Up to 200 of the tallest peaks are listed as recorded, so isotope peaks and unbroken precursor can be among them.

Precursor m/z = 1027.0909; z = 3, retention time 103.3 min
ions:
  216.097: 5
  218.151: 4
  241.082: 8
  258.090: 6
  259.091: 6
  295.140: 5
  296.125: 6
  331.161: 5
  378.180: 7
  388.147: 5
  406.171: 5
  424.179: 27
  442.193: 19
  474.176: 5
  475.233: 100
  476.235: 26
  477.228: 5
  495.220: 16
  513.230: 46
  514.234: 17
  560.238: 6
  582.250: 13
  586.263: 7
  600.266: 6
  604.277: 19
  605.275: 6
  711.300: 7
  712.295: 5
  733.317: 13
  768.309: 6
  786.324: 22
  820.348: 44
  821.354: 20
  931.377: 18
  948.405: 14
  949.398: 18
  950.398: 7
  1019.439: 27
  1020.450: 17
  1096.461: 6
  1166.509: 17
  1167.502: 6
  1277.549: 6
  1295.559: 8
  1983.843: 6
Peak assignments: internal SQ at 216.097 | y2 at 218.151 | internal EE-H2O at 241.082 | internal PC(+57.02) at 258.090 | internal EE at 259.091 | b3-H2O at 296.125 | y3 at 378.180 | b4-H2O at 424.179 | b4 at 442.193 | y4 at 475.233 | y4 iso1 at 476.235 | b5-H2O at 495.220 | b5 at 513.230 | b5 iso1 at 514.234 | b6-H2O at 582.250 | y5-H2O at 586.263 | b6 at 600.266 | y5 at 604.277 | y5 iso1 at 605.275 | b7-H2O at 711.300 | y6 at 733.317 | b8-H2O at 768.309 | b8 at 786.324 | y7 at 820.348 | y7 iso1 at 821.354 | b9-H2O at 931.377 | y8 at 948.405 | b9 at 949.398 | b9 iso1 at 950.398 | y9 at 1019.439 | y9 iso1 at 1020.450 | b10 at 1096.461 | y10 at 1166.509 | y10 iso1 at 1167.502 | y11-H2O at 1277.549 | y11 at 1295.559 | y17 at 1983.843
Putative peptide: (+26.02)-EGTQASEGYFSQSQEEEFAQSEEPC(+57.02)AK (90%)
Calculated monoisotopic mass: 3078.2673 Da | Matched intensity: 94% | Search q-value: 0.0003 | Species: Mus musculus | Neutral mass: 3078.251 Da | Order taken from the database: E1-Q4, E7-G8, S11-E16, A26-K27

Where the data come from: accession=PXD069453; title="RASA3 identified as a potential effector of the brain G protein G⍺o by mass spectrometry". Sample origin: Mus musculus. The sample: material: whole brain lysate immunoprecipitate; treatment: control IgG IP; extract: gel plug in-gel tryptic digest. Digestion of the proteins employed trypsin. Mass spectrometer used: Q Exactive Plus.